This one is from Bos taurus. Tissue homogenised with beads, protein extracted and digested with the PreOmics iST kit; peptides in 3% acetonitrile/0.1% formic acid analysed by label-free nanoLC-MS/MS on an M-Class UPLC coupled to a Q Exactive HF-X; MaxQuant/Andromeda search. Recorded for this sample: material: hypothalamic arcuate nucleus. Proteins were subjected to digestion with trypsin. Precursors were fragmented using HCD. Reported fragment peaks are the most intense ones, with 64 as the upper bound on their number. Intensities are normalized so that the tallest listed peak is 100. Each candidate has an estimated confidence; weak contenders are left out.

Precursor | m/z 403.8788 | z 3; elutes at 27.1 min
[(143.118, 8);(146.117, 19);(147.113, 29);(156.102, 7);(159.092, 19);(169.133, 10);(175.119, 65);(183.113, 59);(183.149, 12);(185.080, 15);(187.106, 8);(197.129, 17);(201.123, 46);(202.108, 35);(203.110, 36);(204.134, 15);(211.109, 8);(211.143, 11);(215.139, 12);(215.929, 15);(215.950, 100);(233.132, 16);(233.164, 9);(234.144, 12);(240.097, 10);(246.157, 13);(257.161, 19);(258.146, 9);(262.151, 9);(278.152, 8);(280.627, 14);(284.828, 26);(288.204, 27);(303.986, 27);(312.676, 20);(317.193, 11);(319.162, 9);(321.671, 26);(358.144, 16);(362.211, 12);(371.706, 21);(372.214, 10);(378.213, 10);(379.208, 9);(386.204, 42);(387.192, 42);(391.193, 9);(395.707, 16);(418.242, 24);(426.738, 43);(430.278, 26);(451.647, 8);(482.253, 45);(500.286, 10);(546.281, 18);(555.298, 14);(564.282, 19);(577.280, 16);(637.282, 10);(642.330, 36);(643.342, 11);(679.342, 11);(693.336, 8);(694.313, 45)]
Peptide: EVEPLSHGSVR
Assignment confidence: very strong, 99%
Formula: C51H84N16O18
Monoisotopic mass: 1208.6149 Da
Mass error: -0.3 ppm
Intensity explained: 28%
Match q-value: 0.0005
Protein: Tyrosine-protein kinase Mer (MERTK, F1N381)
Protein positions: 323-333
Taxon: Bos taurus
Matched peaks:
y(1) +R: 175.119
y(4) +GSV: 418.242
y(5) +H: 555.298
y(5)(2+): 278.152
y(6) +S: 642.330
y(6)(2+): 321.671
y(7)(2+) +L: 378.213
y(8)(2+) +P: 426.738
y(8)(3+): 284.828
y(2)-17: 257.161
y(9)-18(2+): 482.253
b(2)-18: 211.109
a(2): 201.123